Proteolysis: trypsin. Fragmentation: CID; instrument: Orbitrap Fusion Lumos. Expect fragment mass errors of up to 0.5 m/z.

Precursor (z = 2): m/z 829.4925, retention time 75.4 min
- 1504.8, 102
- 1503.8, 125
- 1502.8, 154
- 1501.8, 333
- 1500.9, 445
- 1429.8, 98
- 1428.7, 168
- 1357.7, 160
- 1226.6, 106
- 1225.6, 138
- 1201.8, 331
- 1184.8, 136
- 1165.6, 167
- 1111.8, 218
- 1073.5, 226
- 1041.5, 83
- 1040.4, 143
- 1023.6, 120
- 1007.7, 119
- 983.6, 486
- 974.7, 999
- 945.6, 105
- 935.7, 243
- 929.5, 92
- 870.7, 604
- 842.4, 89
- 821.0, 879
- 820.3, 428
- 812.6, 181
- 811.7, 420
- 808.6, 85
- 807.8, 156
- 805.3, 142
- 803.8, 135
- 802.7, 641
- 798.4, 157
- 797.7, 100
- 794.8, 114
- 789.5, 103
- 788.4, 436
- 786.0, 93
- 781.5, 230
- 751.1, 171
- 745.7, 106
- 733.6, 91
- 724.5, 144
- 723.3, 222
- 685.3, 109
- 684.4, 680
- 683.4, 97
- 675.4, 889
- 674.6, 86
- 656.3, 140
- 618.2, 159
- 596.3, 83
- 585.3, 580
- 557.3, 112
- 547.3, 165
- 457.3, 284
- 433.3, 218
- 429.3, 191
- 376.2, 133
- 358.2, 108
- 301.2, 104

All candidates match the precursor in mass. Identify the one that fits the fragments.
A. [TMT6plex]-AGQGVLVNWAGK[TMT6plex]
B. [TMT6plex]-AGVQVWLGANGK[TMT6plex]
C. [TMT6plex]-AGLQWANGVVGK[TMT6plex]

(B)

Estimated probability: 0.99
Peak assignments: 376.2 [y1] | 433.3 [y2] | 547.3 [y3] | 618.2 [y4] | 675.4 [y5] | 788.4 [y6] | 974.7 [y7] | 1073.5 [y8] | 1201.8 [y9] | 1357.7 [y11] | 301.2 [b1] | 358.2 [b2] | 457.3 [b3] | 585.3 [b4] | 684.4 [b5] | 870.7 [b6] | 983.6 [b7] | 1040.4 [b8] | 1111.8 [b9] | 1225.6 [b10] | 1023.6 [b8-NH3] | 429.3 [a3] | 557.3 [a4] | 820.3 [prec-H2O^2] | 685.3 [b5 M+1] | 789.5 [y6 M+1] | 1041.5 [b8 M+1] | 1226.6 [b10 M+1]